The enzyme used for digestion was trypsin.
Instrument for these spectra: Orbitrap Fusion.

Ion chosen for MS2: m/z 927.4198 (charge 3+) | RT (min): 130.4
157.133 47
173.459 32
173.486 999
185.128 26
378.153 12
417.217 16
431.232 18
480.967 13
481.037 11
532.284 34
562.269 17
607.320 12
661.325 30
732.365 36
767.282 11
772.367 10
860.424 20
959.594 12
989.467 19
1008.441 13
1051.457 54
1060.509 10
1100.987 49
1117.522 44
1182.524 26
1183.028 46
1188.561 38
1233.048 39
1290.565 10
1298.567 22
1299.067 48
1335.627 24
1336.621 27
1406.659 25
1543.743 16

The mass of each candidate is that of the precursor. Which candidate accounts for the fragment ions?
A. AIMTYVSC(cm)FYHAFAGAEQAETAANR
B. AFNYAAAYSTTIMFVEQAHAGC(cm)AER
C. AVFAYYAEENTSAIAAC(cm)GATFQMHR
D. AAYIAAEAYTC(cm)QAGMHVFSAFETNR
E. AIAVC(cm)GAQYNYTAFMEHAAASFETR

A: AIMTYVSC(cm)FYHAFAGAEQAETAANR.

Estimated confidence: 0.99
What each peak is: y4+ (431.232), y5+ (532.284), y6+ (661.325), y7+ (732.365), y8+ (860.424), y9+ (989.467), y10+ (1060.509), y11+ (1117.522), y12+ (1188.561), y13+ (1335.627), y14+ (1406.659), y15+ (1543.743), y15++ (772.367), y19++ (1051.457), y20++ (1100.987), y21++ (1182.524), y22++ (1233.048), y23++ (1298.567), b2+ (185.128), b4+ (417.217), b5-H2O+ (562.269), a2+ (157.133), y21++ iso1 (1183.028), y23++ iso1 (1299.067), y13+ iso1 (1336.621)